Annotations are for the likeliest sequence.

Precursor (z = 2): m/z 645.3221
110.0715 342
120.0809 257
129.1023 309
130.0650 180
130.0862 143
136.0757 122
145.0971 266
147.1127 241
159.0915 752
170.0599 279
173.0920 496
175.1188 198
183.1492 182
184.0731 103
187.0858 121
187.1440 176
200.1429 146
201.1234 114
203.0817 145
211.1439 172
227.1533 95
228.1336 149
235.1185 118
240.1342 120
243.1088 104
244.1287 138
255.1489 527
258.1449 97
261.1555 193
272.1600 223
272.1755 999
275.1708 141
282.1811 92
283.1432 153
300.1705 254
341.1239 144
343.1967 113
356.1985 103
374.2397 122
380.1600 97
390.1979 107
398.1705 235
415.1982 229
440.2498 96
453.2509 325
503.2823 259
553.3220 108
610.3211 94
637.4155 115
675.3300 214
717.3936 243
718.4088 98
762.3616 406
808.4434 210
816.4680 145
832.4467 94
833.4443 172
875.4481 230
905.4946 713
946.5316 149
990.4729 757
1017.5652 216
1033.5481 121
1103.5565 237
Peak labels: 129.1023 is y1-18 | 130.0862 is y1-17 | 147.1127 is y1 | 159.0915 is immonium W | 240.1342 is int. LSG-18 | 244.1287 is y2-17 | 258.1449 is int. LSG | 261.1555 is y2 | 272.1755 is a2 | 300.1705 is b2 | 374.2397 is y3 | 415.1982 is b3 | 503.2823 is y4 | 675.3300 is y6 | 762.3616 is y7 | 875.4481 is y8 | 990.4729 is y9 | 1103.5565 is y10
Proposed peptide: WLDLSGDELNK (99%)
Modified residues: none
Precursor mass error: -0.2 ppm
Matched intensity: 40%
Protein match: Eukaryotic translation initiation factor 3 subunit K (A0A0F7ST64)
Precursor neutral mass: 1288.630 Da
Order not shown by the fragments: G6-D7

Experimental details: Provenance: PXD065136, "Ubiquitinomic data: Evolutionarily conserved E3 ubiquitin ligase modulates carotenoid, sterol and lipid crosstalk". Material from Phaffia rhodozyma was analysed. Experimental condition: strain: CBS 6938; genotype: wild type; material: cells; time: 12 h culture; extract: K-ε-GG ubiquitin remnant peptide enrichment. The sample was digested using trypsin. Instrument: Q Exactive HF-X (fragmentation by HCD).